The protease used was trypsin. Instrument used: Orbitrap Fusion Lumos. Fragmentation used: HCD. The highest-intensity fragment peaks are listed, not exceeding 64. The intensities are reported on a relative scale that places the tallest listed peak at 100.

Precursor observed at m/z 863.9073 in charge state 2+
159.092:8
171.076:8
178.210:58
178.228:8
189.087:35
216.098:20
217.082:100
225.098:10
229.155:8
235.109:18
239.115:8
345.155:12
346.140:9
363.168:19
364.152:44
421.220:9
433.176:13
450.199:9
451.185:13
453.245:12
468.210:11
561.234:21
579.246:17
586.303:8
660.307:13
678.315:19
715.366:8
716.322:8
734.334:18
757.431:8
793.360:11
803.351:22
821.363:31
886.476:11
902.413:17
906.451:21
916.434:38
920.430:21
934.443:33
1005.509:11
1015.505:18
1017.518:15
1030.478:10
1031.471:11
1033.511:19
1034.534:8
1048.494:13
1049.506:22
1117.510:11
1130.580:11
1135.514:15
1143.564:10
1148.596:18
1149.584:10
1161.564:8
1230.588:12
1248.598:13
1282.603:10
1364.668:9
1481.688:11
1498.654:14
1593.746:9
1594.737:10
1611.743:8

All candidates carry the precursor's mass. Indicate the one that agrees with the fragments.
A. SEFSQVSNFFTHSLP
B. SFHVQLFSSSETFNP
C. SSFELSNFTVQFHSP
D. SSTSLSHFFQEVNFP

Best fit: A

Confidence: confident
Matched peaks: 189.087 -> a2+, 217.082 -> b2+, 229.155 -> y2+, 345.155 -> int FSQ-H2O, 346.140 -> b3-H2O+, 363.168 -> int FSQ, 364.152 -> b3+, 433.176 -> b4-H2O+, 451.185 -> b4+, 453.245 -> y4+, 561.234 -> b5-H2O+, 579.246 -> b5+, 660.307 -> b6-H2O+, 678.315 -> b6+, 1049.506 -> y9+, 1130.580 -> y10-H2O+, 1498.654 -> b13+, 1593.746 -> b14-H2O+, 1594.737 -> b14-NH3+, 1611.743 -> b14+